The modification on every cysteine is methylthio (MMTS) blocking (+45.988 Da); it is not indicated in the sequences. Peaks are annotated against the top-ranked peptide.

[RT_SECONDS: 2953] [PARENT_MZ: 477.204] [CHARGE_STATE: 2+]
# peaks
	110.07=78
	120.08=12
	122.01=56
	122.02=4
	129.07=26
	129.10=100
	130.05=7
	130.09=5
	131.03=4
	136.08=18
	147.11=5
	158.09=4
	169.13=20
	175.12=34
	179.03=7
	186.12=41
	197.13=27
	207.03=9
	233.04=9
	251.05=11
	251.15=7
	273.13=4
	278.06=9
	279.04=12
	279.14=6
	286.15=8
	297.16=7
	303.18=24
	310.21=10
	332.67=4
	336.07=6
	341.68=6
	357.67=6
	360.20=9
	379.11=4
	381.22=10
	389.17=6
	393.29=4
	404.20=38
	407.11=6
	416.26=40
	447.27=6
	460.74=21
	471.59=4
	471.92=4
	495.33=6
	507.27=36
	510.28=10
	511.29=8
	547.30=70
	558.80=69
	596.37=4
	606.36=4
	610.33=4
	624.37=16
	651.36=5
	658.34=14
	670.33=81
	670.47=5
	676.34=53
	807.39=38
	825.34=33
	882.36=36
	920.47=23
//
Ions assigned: y1 175.12, y2 303.18, y3 416.26, y4 547.30, y5 676.34, y6 825.34, y7 882.36, b2 129.07, b3 278.06, b4 407.11, y1-NH3 158.09, y2-NH3 286.15, y5-H2O 658.34, a4 379.11, GCE internal 336.07
Interpretation: AGCEMLQR, probability 99%
PTMs: only the fixed ones
Formula: C36H64N12O12S3
Theoretical neutral mass: 952.3929 Da
Explained intensity: 29%

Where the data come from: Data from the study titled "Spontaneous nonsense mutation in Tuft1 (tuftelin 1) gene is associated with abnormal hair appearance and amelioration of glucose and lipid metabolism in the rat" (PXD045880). Source species: Rattus norvegicus. Recorded for this sample: strain: BXH6 recombinant inbred; material: liver; genotype: wild type. Digested with trypsin. Data were collected with HCD fragmentation on Orbitrap Exploris 480.